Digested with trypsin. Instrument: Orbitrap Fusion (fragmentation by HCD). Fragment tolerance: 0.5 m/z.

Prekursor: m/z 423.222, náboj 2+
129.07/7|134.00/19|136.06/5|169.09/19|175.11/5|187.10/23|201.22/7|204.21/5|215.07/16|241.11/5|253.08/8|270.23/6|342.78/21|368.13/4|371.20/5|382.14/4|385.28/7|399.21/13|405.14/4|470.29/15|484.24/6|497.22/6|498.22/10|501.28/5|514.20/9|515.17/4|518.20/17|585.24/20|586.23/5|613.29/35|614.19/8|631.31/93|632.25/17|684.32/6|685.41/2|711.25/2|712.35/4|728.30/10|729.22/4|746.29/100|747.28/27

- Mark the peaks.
  y1 +D = 134.00, y4 +REV = 518.20, y5 +I = 631.31, y6 +D = 746.29, b2 +VD = 215.07, b4 +IR = 484.24, b5 +E = 613.29, b6 +V = 712.35, y4-NH3 = 501.28, y6-H2O = 728.30, a2 = 187.10, a6 = 684.32, b5 isotope = 614.19, y5 isotope = 632.25, y6 isotope = 747.28

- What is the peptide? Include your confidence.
  VDIREVD
Confidence in the match: 99%

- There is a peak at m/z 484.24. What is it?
  Peak at m/z 484.24, assigned b4: the first 4 residues (VDIR), charge 1+.